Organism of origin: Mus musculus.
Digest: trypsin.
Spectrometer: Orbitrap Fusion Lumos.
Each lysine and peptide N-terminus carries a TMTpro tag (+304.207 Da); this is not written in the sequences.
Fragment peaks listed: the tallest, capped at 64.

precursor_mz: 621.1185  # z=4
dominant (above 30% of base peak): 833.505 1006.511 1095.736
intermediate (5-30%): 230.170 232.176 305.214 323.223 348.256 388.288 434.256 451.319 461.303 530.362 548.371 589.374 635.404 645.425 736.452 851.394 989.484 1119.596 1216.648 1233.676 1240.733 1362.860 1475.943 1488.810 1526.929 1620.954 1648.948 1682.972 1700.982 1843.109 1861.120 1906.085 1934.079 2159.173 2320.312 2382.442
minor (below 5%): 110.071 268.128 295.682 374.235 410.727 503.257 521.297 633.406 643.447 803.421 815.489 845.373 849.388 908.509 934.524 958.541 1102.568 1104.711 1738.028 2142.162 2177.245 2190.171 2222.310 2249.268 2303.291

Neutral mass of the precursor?
Mass (neutral) 2480.445 Da, computed as (m/z − 1.00728) × 4.

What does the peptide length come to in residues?
14 amino acid residues.

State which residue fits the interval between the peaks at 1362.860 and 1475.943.
Gap of 113.083 observed, consistent with residue mass 113.084 for leucine or isoleucine (L/I).

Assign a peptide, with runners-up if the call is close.
ERTEADLPKPTSPK 0.99

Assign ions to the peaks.
295.682 = b2++, 305.214 = intact tag, 410.727 = b4++, 434.256 = b1, 451.319 = y1, 530.362 = y2-H2O, 548.371 = y2, 633.406 = y6++, 635.404 = y3, 643.447 = int. LPK, 736.452 = y4, 803.421 = b4-NH3, 815.489 = y5-H2O, 833.505 = y5, 958.541 = b12-H2O++, 989.484 = b6-NH3, 1006.511 = b6, 1102.568 = b7-NH3, 1119.596 = b7, 1216.648 = b8, 1362.860 = y7, 1475.943 = y8, 1620.954 = a9, 1648.948 = b9, 1906.085 = a12, 1934.079 = b12

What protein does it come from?
SH3 domain-binding protein 1 (Sh3bp1, P55194), residues 524 to 537; number of other genes with the same peptide: 1.

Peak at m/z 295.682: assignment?
It is b2++ at m/z 295.682: the first 2 residues (ER), charge 2+.

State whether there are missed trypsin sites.
After R2; 1 in total.

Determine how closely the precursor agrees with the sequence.
The deviation from the calculated m/z of 621.1178 is +1.2 ppm.